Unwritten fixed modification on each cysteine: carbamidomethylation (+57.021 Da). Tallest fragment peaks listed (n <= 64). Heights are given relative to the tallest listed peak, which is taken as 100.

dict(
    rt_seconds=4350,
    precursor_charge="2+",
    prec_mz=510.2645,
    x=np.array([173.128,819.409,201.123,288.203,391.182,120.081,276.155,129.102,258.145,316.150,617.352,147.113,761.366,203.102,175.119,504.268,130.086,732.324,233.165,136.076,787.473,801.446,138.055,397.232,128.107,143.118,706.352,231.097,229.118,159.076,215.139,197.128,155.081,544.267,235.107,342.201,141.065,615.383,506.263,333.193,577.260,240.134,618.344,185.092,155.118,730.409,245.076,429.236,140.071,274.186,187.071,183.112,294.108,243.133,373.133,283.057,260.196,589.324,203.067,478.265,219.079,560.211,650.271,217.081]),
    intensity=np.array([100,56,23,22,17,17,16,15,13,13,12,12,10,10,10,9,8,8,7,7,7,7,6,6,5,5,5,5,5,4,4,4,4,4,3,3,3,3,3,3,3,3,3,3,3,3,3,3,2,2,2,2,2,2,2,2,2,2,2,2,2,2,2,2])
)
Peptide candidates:
1. TVSDLIDQ(+0.98)K: almost certain, 99%
PTMs: deamidation on Q8 | Share of listed intensity explained: 59% | Source protein: Eukaryotic translation initiation factor 3 subunit L (EIF3L, Q9Y262) | Protein positions: 62-70 | Observed mass: 1018.514 Da | Order not fixed by the main ion series: T1-V2, S3-D4
Explained peaks:
mz,ion
147.113,y1 +K
276.155,y2 +Q(+0.98)
391.182,y3 +D
504.268,y4 +I
617.352,y5 +L
819.409,y7 +SD
201.123,b2 +TV
129.102,y1-H2O
130.086,y1-NH3
258.145,y2-H2O
183.112,b2-H2O
173.128,a2
203.067,SD internal
217.081,DQ(+0.98)-CO internal
229.118,DL internal
245.076,DQ(+0.98) internal
316.150,SDL internal
342.201,DLI internal
429.236,SDLI internal

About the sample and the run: In terms of species, the sample is from Homo sapiens. Sample details: run type: fraction series; strain: HEK293; material: cells; dose: 250 µg peptide; fraction: 02. The enzyme used for digestion was trypsin. The data were collected using HCD fragmentation.